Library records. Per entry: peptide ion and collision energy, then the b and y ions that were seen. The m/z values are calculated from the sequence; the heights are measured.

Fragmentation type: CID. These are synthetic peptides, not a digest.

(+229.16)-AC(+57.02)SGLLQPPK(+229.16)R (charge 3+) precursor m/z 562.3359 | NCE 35
mass=175.12;height=55 "y1"
mass=301.21;height=154 "b1"
mass=315.22;height=33 "y3++"
mass=363.74;height=582 "y4++"
mass=427.77;height=132 "y5++"
mass=461.24;height=99 "b2"
mass=484.32;height=132 "y6++"
mass=532.38;height=252 "y2"
mass=540.86;height=670 "y7++"
mass=548.27;height=351 "b3"
mass=569.37;height=274 "y8++"
mass=605.29;height=428 "b4"
mass=612.88;height=274 "y9++"
mass=629.43;height=99 "y3"
mass=692.90;height=900 "y10++"
mass=718.38;height=999 "b5"
mass=726.48;height=779 "y4"
mass=755.94;height=428 "b10++"
mass=831.46;height=428 "b6"
mass=854.54;height=110 "y5"
mass=959.52;height=417 "b7"
mass=967.62;height=66 "y6"
mass=1137.73;height=11 "y8"
mass=1224.76;height=11 "y9"

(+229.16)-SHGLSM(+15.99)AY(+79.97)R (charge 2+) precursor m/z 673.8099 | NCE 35
mass=317.20;height=70 "b1"
mass=318.61;height=10 "y4++"
mass=418.15;height=20 "y2"
mass=429.72;height=20 "b6++"
mass=454.26;height=60 "b2"
mass=465.24;height=10 "b7++"
mass=489.19;height=20 "y3"
mass=511.28;height=40 "b3"
mass=515.71;height=30 "y8++"
mass=586.75;height=50 "b8++"
mass=624.37;height=999 "b4"
mass=636.22;height=50 "y4"
mass=711.40;height=20 "b5"
mass=723.25;height=60 "y5"
mass=836.34;height=20 "y6"
mass=858.43;height=10 "b6"
mass=893.36;height=60 "y7"
mass=929.47;height=20 "b7"
mass=1030.42;height=60 "y8"
mass=1172.50;height=40 "b8"

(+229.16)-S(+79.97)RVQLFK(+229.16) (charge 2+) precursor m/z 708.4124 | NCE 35
mass=376.28;height=999 "y1"
mass=390.70;height=20 "b4++"
mass=397.17;height=140 "b1"
mass=432.28;height=40 "y5++"
mass=447.24;height=50 "b5++"
mass=510.33;height=280 "y6++"
mass=520.78;height=140 "b6++"
mass=523.34;height=529 "y2"
mass=553.27;height=280 "b2"
mass=636.43;height=470 "y3"
mass=652.34;height=340 "b3"
mass=764.49;height=290 "y4"
mass=780.40;height=250 "b4"
mass=863.56;height=310 "y5"
mass=893.48;height=260 "b5"
mass=1019.66;height=190 "y6"
mass=1040.55;height=400 "b6"

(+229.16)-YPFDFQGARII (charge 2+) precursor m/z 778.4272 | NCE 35
mass=393.23;height=400 "b1"
mass=401.29;height=10 "y3"
mass=490.29;height=10 "b2"
mass=529.35;height=40 "y5"
mass=582.31;height=20 "y10++"
mass=637.35;height=40 "b3"
mass=656.34;height=400 "b9++"
mass=657.40;height=100 "y6"
mass=712.88;height=130 "b10++"
mass=752.38;height=979 "b4"
mass=804.47;height=999 "y7"
mass=899.45;height=50 "b5"
mass=919.50;height=60 "y8"
mass=1027.51;height=80 "b6"
mass=1066.57;height=20 "y9"
mass=1084.53;height=20 "b7"
mass=1155.57;height=30 "b8"
mass=1163.62;height=729 "y10"

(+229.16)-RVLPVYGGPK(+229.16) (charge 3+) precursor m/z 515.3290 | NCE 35
mass=193.64;height=40 "b1++"
mass=237.17;height=420 "y2++"
mass=243.17;height=40 "b2++"
mass=265.68;height=140 "y3++"
mass=294.19;height=20 "y4++"
mass=299.72;height=120 "b3++"
mass=348.24;height=230 "b4++"
mass=375.72;height=100 "y5++"
mass=376.28;height=400 "y1"
mass=386.27;height=20 "b1"
mass=397.78;height=549 "b5++"
mass=473.33;height=649 "y2"
mass=479.31;height=689 "b6++"
mass=485.34;height=30 "b2"
mass=507.82;height=559 "b7++"
mass=530.35;height=360 "y3"
mass=536.33;height=789 "b8++"
mass=584.86;height=10 "b9++"
mass=587.37;height=999 "y4"
mass=598.42;height=100 "b3"
mass=695.48;height=340 "b4"
mass=750.43;height=410 "y5"
mass=794.54;height=380 "b5"
mass=849.50;height=30 "y6"
mass=946.56;height=50 "y7"
mass=957.61;height=100 "b6"
mass=1014.63;height=60 "b7"
mass=1071.65;height=80 "b8"

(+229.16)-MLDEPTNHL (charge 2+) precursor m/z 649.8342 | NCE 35
mass=269.16;height=120 "y2"
mass=361.21;height=40 "b1"
mass=383.20;height=30 "y3"
mass=474.29;height=40 "b2"
mass=484.25;height=20 "y4"
mass=581.30;height=300 "y5"
mass=584.29;height=799 "b8++"
mass=589.32;height=999 "b3"
mass=710.35;height=210 "y6"
mass=718.36;height=589 "b4"
mass=815.42;height=20 "b5"
mass=825.37;height=20 "y7"
mass=916.46;height=150 "b6"
mass=938.46;height=30 "y8"
mass=1030.51;height=549 "b7"

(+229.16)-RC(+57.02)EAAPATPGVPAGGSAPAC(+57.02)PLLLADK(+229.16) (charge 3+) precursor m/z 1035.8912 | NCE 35
mass=376.28;height=240 "y1"
mass=386.27;height=10 "b1"
mass=409.21;height=20 "b5++"
mass=457.74;height=30 "b6++"
mass=491.30;height=100 "y2"
mass=493.26;height=40 "b7++"
mass=499.83;height=20 "y7++"
mass=543.78;height=130 "b8++"
mass=562.34;height=230 "y3"
mass=592.31;height=10 "b9++"
mass=620.82;height=250 "b10++"
mass=663.89;height=140 "y10++"
mass=670.35;height=669 "b11++"
mass=675.42;height=360 "y4"
mass=699.40;height=50 "y11++"
mass=718.88;height=40 "b12++"
mass=746.38;height=80 "b4"
mass=754.40;height=70 "b13++"
mass=771.43;height=10 "y13++"
mass=782.91;height=40 "b14++"
mass=788.51;height=140 "y5"
mass=799.94;height=10 "y14++"
mass=811.42;height=70 "b15++"
mass=817.42;height=370 "b5"
mass=854.94;height=320 "b16++"
mass=883.99;height=430 "y16++"
mass=890.45;height=440 "b17++"
mass=901.59;height=30 "y6"
mass=914.47;height=10 "b6"
mass=933.52;height=20 "y17++"
mass=938.98;height=10 "b18++"
mass=962.03;height=10 "y18++"
mass=974.50;height=100 "b19++"
mass=985.51;height=130 "b7"
mass=998.64;height=619 "y7"
mass=1010.56;height=300 "y19++"
mass=1054.51;height=160 "b20++"
mass=1061.08;height=40 "y20++"
mass=1086.56;height=529 "b8"
mass=1103.04;height=20 "b21++"
mass=1145.13;height=330 "y22++"
mass=1158.68;height=160 "y8"
mass=1159.58;height=240 "b22++"
mass=1180.65;height=20 "y23++"
mass=1216.16;height=310 "y24++"
mass=1229.71;height=60 "y9"
mass=1240.63;height=60 "b10"
mass=1272.67;height=230 "b24++"
mass=1308.19;height=130 "b25++"
mass=1326.77;height=999 "y10"
mass=1339.70;height=719 "b11"
mass=1365.70;height=500 "b26++"
mass=1397.80;height=100 "y11"
mass=1484.83;height=50 "y12"
mass=1507.79;height=40 "b13"
mass=1541.86;height=40 "y13"
mass=1564.81;height=20 "b14"
mass=1598.88;height=80 "y14"
mass=1621.83;height=20 "b15"
mass=1669.91;height=30 "y15"
mass=1708.86;height=40 "b16"
mass=1766.97;height=420 "y16"
mass=1779.90;height=210 "b17"
mass=1947.99;height=10 "b19"